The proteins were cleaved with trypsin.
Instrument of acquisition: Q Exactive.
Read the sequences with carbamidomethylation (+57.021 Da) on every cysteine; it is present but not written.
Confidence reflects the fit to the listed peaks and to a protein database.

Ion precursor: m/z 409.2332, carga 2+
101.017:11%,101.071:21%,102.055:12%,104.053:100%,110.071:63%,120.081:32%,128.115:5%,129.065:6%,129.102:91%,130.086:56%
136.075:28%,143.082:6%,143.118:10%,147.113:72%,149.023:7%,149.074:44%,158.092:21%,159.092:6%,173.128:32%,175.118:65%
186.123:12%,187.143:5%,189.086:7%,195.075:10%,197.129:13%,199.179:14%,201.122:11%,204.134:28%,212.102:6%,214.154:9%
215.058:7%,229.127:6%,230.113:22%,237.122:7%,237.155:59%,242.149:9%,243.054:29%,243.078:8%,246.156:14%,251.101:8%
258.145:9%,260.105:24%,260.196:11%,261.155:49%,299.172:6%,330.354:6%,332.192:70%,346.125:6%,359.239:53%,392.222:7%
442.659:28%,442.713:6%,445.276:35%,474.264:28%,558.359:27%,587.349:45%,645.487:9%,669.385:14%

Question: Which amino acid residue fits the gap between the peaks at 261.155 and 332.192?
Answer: The observed gap, 71.037, agrees with the residue mass of alanine (A), 71.037.

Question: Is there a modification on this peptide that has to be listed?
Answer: No modification to report.

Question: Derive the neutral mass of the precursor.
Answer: The expression (m/z − 1.00728) × 2 evaluates to 816.452 Da.

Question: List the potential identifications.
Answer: {"MQIIAGGK": "99%"}

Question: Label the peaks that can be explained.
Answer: 101.07 = imm(Q), 104.05 = imm(M), 129.10 = y1-18, 130.09 = y1-17, 147.11 = y1, 186.12 = y2-18, 204.13 = y2, 242.15 = internal-IAG, 243.08 = b2-17, 260.11 = b2, 261.16 = y3, 299.17 = internal-IAGG, 332.19 = y4, 445.28 = y5, 558.36 = y6, 669.39 = y7-17

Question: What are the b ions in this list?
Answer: b2.